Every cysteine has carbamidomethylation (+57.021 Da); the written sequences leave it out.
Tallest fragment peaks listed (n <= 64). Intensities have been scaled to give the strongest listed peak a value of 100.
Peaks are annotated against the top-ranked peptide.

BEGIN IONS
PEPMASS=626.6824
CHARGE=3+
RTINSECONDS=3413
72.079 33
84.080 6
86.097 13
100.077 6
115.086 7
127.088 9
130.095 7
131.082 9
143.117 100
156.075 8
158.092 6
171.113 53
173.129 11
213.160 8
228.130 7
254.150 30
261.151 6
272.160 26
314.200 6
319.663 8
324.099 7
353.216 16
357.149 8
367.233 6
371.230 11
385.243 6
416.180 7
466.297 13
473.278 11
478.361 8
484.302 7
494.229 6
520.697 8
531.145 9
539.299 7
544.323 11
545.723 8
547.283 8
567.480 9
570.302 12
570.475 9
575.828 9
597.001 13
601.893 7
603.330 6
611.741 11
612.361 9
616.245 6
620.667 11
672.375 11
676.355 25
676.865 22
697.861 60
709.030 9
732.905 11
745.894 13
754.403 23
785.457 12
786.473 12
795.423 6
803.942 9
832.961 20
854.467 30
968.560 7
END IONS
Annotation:
143.117 → a2
697.861 → y12^2+
171.113 → b2
72.079 → Imm-V
854.467 → y15^2+
254.150 → b3-H2O
272.160 → b3
754.403 → y13^2+
353.216 → b4-H2O
86.097 → Imm-L/I
466.297 → b5-H2O
745.894 → y13-NH3^2+
785.457 → y7
544.323 → y5
371.230 → b4
473.278 → y4
672.375 → y6
620.667 → parent-H2O^3+
803.942 → y14^2+
547.283 → b10^2+
213.160 → internal VL
158.092 → y1-NH3
795.423 → y14-NH3^2+
Candidate peptides: {"AVTVLGEDHK(carb)LQAGQLR": "75%", "another sequence or form": "25%"}
Neutral mass: 1877.025 Da

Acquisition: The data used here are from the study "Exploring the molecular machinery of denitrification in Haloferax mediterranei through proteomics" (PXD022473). Taxon: Haloferax mediterranei ATCC 33500. Sample details: strain: R-4 (ATCC 33500); material: membrane fraction (detergent micelles); genotype: wild type; treatment: anaerobic with 50 mM nitrate (denitrifying); time: 6 days anaerobic incubation; medium: 20% salt water with 0.5% yeast extract; extract: Triton X-100 solubilised membrane proteins; method: reversed-phase peptide LC, positive ESI QTOF, Auto MS/MS. Protease for the digest: trypsin. Fragmentation technique: CID.